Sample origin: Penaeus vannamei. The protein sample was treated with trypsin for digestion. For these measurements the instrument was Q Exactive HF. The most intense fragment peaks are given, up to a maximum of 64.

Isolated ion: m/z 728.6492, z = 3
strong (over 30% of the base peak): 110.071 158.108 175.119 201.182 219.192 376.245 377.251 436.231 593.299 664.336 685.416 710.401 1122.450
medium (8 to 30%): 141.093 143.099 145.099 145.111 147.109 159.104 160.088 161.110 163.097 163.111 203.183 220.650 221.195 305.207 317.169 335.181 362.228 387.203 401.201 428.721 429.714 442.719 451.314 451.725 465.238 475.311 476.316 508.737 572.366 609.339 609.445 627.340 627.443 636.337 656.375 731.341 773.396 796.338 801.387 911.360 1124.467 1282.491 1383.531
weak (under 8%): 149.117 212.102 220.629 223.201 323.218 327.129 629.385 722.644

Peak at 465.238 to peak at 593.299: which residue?
It works out to 128.061, which fits glutamine (Q) (residue mass 128.059).

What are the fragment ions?
175.119 [y1], 436.231 [y3], 796.338 [y6], 911.360 [y7], 1122.450 [y9], 1282.491 [y10], 1383.531 [y11], 465.238 [b1], 593.299 [b2], 664.336 [b3], 801.387 [b4], 401.201 [b4++], 451.725 [b5++], 442.719 [b5-H2O++], 636.337 [a3], 773.396 [a4], 722.644 [precursor-H2O+++], 327.129 [int PND], 110.071 [immonium H]

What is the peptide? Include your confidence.
[iTRAQ8plex]-C[Carbamidomethyl]QAHTC[Carbamidomethyl]PNDNMDFNR
Conf.: 0.99

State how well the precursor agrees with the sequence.
The mass error is +0.4 ppm, as the calculated m/z is 728.6489.

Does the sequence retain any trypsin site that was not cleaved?
Count: 0.

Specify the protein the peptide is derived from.
Vascular endothelial growth factor 3 (VEGF3, A0A191UPA3), residues 124 to 138 (other genes whose proteins hold it: 1).